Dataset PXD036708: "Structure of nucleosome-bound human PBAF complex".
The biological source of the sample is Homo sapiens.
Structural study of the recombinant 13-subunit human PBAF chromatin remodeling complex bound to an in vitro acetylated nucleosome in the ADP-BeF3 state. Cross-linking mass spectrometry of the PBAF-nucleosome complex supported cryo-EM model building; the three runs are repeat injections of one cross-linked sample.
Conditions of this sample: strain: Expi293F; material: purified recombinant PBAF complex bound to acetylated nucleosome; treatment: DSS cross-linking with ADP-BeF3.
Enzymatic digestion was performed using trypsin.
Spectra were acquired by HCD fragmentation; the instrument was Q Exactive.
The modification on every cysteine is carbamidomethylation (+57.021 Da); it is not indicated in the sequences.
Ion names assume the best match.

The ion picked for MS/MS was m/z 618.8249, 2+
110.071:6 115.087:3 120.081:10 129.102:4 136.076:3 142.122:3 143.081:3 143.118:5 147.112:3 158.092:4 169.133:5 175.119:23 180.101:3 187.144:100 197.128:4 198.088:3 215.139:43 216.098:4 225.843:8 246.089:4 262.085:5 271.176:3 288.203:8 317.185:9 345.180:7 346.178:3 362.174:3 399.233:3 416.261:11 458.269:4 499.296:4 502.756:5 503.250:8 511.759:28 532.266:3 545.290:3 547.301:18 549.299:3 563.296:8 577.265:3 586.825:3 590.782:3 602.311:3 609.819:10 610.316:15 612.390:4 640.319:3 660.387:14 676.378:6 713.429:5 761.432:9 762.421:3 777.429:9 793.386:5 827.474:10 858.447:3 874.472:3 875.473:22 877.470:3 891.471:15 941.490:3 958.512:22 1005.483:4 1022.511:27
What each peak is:
mz,ion
175.12,y1
288.20,y2
416.26,y3
547.30,y4
660.39,y5
761.43,y6
875.47,y7
1022.51,y8
511.76,y8++
215.14,b2
362.17,b3
577.27,b5
158.09,y1-NH3
271.18,y2-NH3
399.23,y3-NH3
858.45,y7-NH3
958.51,y8-CH4SO
1005.48,y8-NH3
502.76,y8-H2O++
503.25,y8-NH3++
197.13,b2-H2O
187.14,a2
586.83,prec-CH4SO++
609.82,prec-H2O++
610.32,prec-NH3++
198.09,internal-NT-H2O
216.10,internal-NT
262.09,internal-M[+15.9949]N
346.18,internal-TIM
Peptide: TLM[+15.9949]NTIMQLR
Confidence in the match: almost certain
Also possible: none found
PTMs: oxidation on M3; Molecular formula: C51H93N15O16S2; Theoretical neutral mass: 1235.6366 Da; Precursor error: -1.1 ppm; Order not shown by the fragments: T1-L2